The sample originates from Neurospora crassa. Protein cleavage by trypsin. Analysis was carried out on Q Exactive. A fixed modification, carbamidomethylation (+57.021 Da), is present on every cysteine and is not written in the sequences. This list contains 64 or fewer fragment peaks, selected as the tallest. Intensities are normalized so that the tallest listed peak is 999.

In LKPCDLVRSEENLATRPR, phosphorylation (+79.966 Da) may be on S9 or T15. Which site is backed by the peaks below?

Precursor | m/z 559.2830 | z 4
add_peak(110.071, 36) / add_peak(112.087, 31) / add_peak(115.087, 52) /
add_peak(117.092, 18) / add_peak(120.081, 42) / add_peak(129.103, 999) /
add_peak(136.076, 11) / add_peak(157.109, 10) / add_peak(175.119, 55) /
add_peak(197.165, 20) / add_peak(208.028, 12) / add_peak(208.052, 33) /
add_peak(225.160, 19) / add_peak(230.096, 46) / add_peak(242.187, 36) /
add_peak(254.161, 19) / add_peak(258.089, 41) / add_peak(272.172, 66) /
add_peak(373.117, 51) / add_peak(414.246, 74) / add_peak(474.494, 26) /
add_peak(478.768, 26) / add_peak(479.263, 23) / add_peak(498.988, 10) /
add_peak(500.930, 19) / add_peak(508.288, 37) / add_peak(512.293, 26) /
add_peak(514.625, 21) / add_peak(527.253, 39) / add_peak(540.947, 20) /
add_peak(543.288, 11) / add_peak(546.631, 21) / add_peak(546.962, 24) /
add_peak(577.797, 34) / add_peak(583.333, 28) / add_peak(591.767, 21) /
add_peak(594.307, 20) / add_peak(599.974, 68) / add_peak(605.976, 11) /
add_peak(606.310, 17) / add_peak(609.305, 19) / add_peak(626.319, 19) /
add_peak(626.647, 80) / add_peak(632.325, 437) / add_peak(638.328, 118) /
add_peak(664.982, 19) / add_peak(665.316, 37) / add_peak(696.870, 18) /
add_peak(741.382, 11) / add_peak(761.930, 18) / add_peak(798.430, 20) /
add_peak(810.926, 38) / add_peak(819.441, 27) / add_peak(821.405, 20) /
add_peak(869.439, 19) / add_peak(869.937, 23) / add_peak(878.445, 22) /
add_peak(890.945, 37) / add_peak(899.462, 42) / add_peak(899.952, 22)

The site turns out to be S9: LKPCDLVRS(ph)EENLATRPR. The observation of y7++ at 414.246, y8++ at 478.768 and y9++ at 543.288 is consistent with S9 and inconsistent with T15.

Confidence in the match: confident
Annotation:
immonium R-NH3: 112.087
y1-H2O: 157.109
y1: 175.119
b2-NH3: 225.160
b2: 242.187
y2-H2O: 254.161
y2: 272.172
y7++: 414.246
y8++: 478.768
y16++++: 498.988
y4-NH3: 512.293
y13+++: 540.947
y9++: 543.288
y10-H3PO4++: 577.797
y5-NH3: 583.333
y16+++: 664.982
y16+++ isotope: 665.316
y13-H3PO4++: 761.930
y14-H3PO4++: 819.441
y15-H3PO4++: 899.462